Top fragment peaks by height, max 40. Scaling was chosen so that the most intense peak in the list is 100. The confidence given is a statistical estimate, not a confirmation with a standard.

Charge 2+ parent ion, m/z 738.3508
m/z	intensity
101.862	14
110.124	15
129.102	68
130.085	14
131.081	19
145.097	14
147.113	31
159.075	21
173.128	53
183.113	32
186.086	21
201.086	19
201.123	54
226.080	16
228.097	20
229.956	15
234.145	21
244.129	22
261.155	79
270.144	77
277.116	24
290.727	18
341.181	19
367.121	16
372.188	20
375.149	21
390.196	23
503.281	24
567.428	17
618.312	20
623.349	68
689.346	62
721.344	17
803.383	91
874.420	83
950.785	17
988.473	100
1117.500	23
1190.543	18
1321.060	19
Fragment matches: y1-H2O 129.102 | y1-NH3 130.085 | int. SA-CO 131.081 | y1 147.113 | int. SA 159.075 | a2 173.128 | b2-H2O 183.113 | int. NA 186.086 | int. AE 201.086 | b2 201.123 | y2-NH3 244.129 | y2 261.155 | b3-H2O 270.144 | b4-H2O 341.181 | y3-H2O 372.188 | int. SSAE 375.149 | y3 390.196 | y4 503.281 | y5 618.312 | y6 689.346 | y7 803.383 | y8 874.420 | y9 988.473 | y10 1117.500
Best hit: LSSAENANADLENK
P(correct): 99%
Modifications: none
Monoisotopic mass: 1474.6900 Da
Error: -2.0 ppm
Matched intensity: 75%
Bonds covered: 11 of 13
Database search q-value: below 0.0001
From protein: Protein MLP2 (MLP2, P40457)
Order taken from the database: L1-S2, S3-A4

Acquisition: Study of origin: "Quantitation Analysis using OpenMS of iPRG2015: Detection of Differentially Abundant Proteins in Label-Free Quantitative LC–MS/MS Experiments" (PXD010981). The sample was prepared from Saccharomyces cerevisiae. Experimental condition: strain: S288c (ATCC 204508); material: tryptic digest of whole cells with spiked-in protein digests; spike-in mixture: sample 1. The digesting enzyme was trypsin. Spectra were recorded on Q Exactive using HCD fragmentation.